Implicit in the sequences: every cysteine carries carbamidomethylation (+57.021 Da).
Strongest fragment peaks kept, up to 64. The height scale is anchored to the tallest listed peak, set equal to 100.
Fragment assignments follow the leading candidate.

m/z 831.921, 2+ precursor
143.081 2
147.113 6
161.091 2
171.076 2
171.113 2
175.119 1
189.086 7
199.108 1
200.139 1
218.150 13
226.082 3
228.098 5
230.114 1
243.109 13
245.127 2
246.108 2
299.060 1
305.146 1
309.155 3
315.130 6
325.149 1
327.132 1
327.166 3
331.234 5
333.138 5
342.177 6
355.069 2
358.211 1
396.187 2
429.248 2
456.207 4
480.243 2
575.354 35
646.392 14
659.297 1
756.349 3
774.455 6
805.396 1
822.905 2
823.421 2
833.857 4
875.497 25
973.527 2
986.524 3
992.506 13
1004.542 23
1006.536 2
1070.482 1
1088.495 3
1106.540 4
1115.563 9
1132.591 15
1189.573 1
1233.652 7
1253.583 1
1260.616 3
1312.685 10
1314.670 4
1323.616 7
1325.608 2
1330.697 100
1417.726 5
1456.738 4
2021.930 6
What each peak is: 147.113: y1; 218.150: y2; 331.234: y3; 575.354: y5; 646.392: y6; 774.455: y7; 875.497: y8; 1004.542: y9; 1132.591: y10; 1233.652: y11; 1330.697: y12; 1417.726: y13; 189.086: b2; 246.108: b3; 333.138: b4; 659.297: b7; 200.139: y2-H2O; 429.248: y8-H2O 2+; 986.524: y9-H2O; 1115.563: y10-NH3; 1312.685: y12-H2O; 1456.738: y14-H2O; 171.076: b2-H2O; 228.098: b3-H2O; 315.130: b4-H2O; 1070.482: b11-H2O; 161.091: a2; 305.146: a4; 171.113: int(PT-CO); 199.108: int(PT); 230.114: int(TQ); 245.127: int(PF); 309.155: int(PTQ-H2O); 327.166: int(PTQ); 358.211: int(PFI); 456.207: int(PTQE)
Leading candidate: STGSPTQETQAPFIAK
Confidence in the match: 0.99
Calculated monoisotopic mass: 1661.8261 Da; Explained intensity: 77%; Bond coverage: 13 of 15; Protein match: Isoform 2 of Zinc finger protein 185 (ZNF185, O15231-2); Residues whose order the peaks leave open: S1-T2, P12-F13

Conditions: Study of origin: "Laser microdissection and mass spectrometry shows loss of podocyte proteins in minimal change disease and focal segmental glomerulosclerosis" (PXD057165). The sample originates from Homo sapiens. Recorded for this sample: material: kidney glomeruli (laser-microdissected, FFPE biopsy); clinical group: primary focal segmental glomerulosclerosis. Peptides were produced with trypsin as the protease. The data come from Q Exactive.